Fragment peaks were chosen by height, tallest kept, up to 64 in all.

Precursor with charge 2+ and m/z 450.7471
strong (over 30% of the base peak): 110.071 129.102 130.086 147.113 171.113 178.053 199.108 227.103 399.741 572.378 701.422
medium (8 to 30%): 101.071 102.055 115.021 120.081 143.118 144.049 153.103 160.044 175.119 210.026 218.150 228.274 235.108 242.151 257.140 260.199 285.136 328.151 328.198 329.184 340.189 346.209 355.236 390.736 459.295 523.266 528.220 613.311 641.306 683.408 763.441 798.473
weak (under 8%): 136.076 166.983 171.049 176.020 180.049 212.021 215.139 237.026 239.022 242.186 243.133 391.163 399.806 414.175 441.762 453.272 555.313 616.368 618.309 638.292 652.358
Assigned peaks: 147.113 [y1] | 260.199 [y2] | 616.368 [y5] | 763.441 [y6] | 285.136 [b2] | 414.175 [b3] | 528.220 [b4] | 641.306 [b5] | 129.102 [y1-H2O] | 130.086 [y1-NH3] | 242.186 [y2-H2O] | 257.140 [a2] | 613.311 [a5] | 391.163 [internal FEN] | 102.055 [Imm-E] | 110.071 [Imm-H] | 120.081 [Imm-F]
Putative peptide: HFENLLK
Assignment confidence: fairly high, 90%
Alternatives: nothing close
Mods: none; Calculated monoisotopic mass: 899.4865 Da; Precursor error: -7.6 ppm; Explained intensity: 29%; Bond coverage: 6 of 6; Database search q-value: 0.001; Neutral mass: 899.480 Da
Apparently also in the isolation window: TPEILQAK, 2+, precursor 450.26. Ions: 199.108 [b2] | 218.150 [y2] | 328.151 [b3] | 346.209 [y3] | 459.295 [y4] | 572.378 [y5] | 701.422 [y6] | 798.473 [y7]

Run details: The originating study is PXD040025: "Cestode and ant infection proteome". Derived from Temnothorax nylanderi. The study asks how the cestode Anomotaenia brevis changes its ant intermediate host Temnothorax nylanderi, which lives longer and changes behaviour and colour when infected. Haemolymph proteomes of infected ants and uninfected ants were compared to find parasite-secreted proteins and shifts in host proteins. Protease: trypsin. Run on Q Exactive HF, fragmented with HCD.